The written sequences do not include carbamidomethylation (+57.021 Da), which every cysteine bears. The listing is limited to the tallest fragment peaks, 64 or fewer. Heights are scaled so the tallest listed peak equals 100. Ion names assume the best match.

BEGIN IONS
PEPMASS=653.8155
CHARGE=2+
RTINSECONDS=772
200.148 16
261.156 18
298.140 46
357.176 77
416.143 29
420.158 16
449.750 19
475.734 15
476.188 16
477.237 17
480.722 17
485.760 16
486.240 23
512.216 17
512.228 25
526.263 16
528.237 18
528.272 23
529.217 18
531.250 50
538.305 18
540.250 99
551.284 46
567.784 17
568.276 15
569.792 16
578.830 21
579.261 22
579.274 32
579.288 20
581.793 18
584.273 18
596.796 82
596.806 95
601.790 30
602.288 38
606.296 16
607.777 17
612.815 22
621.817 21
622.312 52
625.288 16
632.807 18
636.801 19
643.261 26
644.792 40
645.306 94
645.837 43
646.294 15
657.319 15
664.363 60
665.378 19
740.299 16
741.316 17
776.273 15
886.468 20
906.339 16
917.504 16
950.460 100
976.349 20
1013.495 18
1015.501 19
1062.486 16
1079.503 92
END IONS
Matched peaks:
* 551.28 = y4
* 664.36 = y5 +L
* 950.46 = y8 +GND
* 475.73 = y8++
* 1079.50 = y9 +E
* 540.25 = y9++
* 596.80 = y10++ +L
* 357.18 = b3 +NLE
* 528.24 = b5 +GN
* 643.26 = b6 +D
* 1013.50 = b9 +LKE
* 1015.50 = y9-CH4SO
* 1062.49 = y9-NH3
* 531.25 = y9-H2O++
* 621.82 = precursor-CH4SO++
* 645.31 = precursor-NH3++
* 416.14 = internal-EGND
Ranked matches:
- NLEGNDLKEM[Oxidation]K | 99%
Modified residues: oxidation on M10
Elemental formula: C53H91N15O21S
Theoretical neutral mass: 1305.6235 Da
Matched intensity: 45%
Cleavages seen: 7 of 10
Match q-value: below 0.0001
Precursor neutral mass: 1305.616 Da
Order not fixed by the main ion series: G4-N5, K8-E9, M10-K11

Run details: Material from Flavobacterium sp. F52 was analysed. The digestion used trypsin. MS used: Orbitrap Fusion.